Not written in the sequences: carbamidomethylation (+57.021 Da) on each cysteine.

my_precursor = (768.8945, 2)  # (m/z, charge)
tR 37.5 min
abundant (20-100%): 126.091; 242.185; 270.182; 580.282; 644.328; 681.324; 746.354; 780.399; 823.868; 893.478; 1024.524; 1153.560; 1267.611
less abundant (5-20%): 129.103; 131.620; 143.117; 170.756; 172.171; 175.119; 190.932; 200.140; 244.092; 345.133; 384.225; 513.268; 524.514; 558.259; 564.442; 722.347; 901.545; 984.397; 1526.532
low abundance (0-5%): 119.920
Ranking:
- (ac)-KVNEMIVTGQYGR	fairly high
- K(ac)VNEMIVTGQYGR	very low
These differ only in where the modification sits.
Chemical formula: C66H109N19O21S | Monoisotopic mass: 1535.7766 Da | Matched intensity: 71% | Bonds covered: 8 of 12 | Protein: Large ribosomal subunit protein bL21m (MRPL21, Q7Z2W9)
Ion assignments (top candidate):
143.117	a1
175.119	y1
242.185	a2
244.092	internal NE
270.182	b2
384.225	b3
513.268	b4
580.282	y5
644.328	b11-H2O++
681.324	y6
780.399	y7
893.478	y8
1024.524	y9
1153.560	y10
1267.611	y11

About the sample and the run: Species: Homo sapiens. The proteins underwent trypsin digestion. The fragments were produced by HCD.